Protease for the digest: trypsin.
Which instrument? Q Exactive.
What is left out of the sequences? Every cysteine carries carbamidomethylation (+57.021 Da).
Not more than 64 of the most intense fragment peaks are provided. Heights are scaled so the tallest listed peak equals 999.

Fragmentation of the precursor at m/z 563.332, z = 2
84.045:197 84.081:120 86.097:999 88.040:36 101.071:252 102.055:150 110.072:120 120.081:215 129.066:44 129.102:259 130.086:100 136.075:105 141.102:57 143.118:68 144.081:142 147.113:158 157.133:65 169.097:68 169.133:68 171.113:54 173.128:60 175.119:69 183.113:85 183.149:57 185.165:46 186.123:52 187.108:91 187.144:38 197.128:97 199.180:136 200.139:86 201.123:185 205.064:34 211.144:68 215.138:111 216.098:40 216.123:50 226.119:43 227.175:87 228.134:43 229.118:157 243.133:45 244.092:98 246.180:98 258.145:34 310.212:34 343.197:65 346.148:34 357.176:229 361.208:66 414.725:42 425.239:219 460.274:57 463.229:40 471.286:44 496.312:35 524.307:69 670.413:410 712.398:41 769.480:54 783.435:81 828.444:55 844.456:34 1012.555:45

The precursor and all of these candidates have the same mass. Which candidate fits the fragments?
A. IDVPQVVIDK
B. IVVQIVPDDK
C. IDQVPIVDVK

Option C, IDQVPIVDVK. A count of matched b and y ions gives 4 for A, 2 for B and 8 for C.

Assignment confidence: 0.99
Annotation:
147.11 y1+ +K
246.18 y2+ +V
361.21 y3+ +D
460.27 y4+ +V
670.41 y6+ +PI
769.48 y7+ +V
229.12 b2+ +ID
357.18 b3+ +Q
129.10 y1-H2O+
130.09 y1-NH3+
343.20 y3-H2O+
201.12 a2+
310.21 int VPI
425.24 int PIVD
524.31 int PIVDV
84.05 imm(Q-NH3)
84.08 imm(K-NH3)
86.10 imm(L/I)
88.04 imm(D)
101.07 imm(Q)